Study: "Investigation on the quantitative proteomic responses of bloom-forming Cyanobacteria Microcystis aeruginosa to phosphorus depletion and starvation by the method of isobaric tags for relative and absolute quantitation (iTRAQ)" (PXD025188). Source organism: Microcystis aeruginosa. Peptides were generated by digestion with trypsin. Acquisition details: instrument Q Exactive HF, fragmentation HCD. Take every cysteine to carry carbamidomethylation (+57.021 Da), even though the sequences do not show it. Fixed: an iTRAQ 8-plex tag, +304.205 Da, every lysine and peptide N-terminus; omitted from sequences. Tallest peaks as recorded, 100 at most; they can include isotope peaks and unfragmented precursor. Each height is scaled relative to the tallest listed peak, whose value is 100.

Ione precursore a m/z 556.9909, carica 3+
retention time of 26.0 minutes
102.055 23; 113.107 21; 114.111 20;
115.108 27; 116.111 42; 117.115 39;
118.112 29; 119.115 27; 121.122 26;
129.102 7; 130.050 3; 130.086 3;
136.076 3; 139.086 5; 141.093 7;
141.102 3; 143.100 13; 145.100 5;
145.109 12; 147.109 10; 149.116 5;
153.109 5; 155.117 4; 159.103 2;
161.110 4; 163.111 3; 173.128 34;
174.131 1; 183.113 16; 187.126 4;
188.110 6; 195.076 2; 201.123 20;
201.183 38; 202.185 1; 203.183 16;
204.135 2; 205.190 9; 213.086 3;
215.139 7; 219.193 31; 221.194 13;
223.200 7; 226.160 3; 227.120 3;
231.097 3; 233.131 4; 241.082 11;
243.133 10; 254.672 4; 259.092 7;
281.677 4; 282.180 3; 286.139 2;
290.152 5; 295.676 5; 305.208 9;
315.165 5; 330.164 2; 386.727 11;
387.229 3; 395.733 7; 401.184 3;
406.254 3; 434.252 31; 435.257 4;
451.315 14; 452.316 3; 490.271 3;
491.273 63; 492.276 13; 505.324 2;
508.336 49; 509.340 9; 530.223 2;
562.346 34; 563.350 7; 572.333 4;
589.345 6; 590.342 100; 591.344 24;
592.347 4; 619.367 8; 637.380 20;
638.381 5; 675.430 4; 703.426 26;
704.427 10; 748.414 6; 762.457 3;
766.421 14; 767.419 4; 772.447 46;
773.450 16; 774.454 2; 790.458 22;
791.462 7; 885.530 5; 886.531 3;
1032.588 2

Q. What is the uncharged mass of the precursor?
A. Evaluating 3 × (m/z − 1.00728) gives 1667.951 Da.

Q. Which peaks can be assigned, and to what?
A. [(451.315, "y1+ +K"), (226.160, "y1++"), (508.336, "y2+ +G"), (254.672, "y2++"), (637.380, "y3+ +E"), (766.421, "y4+ +E"), (434.252, "b1+ +E"), (491.273, "b2+ +G"), (590.342, "b3+ +V"), (703.426, "b4+ +I"), (790.458, "b5+ +S"), (1032.588, "b7+ +LE"), (619.367, "y3-H2O+"), (748.414, "y4-H2O+"), (572.333, "b3-H2O+"), (772.447, "b5-H2O+"), (885.530, "b6-H2O+"), (406.254, "a1+"), (562.346, "a3+"), (675.430, "a4+"), (762.457, "a5+"), (173.128, "int(IS-CO)"), (183.113, "int(IS-H2O)"), (201.123, "int(IS)"), (215.139, "int(LE-CO)"), (231.097, "int(EE-CO)"), (241.082, "int(EE-H2O)"), (243.133, "int(LE)"), (259.092, "int(EE)"), (330.164, "int(SLE)"), (102.055, "imm(E)"), (305.208, "whole tag"), (113.107, "reporter ion"), (114.111, "reporter ion"), (115.108, "reporter ion"), (116.111, "reporter ion"), (117.115, "reporter ion"), (118.112, "reporter ion"), (119.115, "reporter ion"), (121.122, "reporter ion"), (174.131, "int(IS-CO) M+1"), (435.257, "b1+ M+1"), (452.316, "y1+ M+1"), (492.276, "b2+ M+1"), (509.340, "y2+ M+1"), (563.350, "a3+ M+1"), (591.344, "b3+ M+1"), (592.347, "b3+ M+2"), (638.381, "y3+ M+1"), (704.427, "b4+ M+1"), (767.419, "y4+ M+1"), (773.450, "b5-H2O+ M+1"), (774.454, "b5-H2O+ M+2"), (791.462, "b5+ M+1"), (886.531, "b6-H2O+ M+1")]

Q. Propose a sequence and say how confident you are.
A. EGVISLEEGK
Chance of being right: 0.99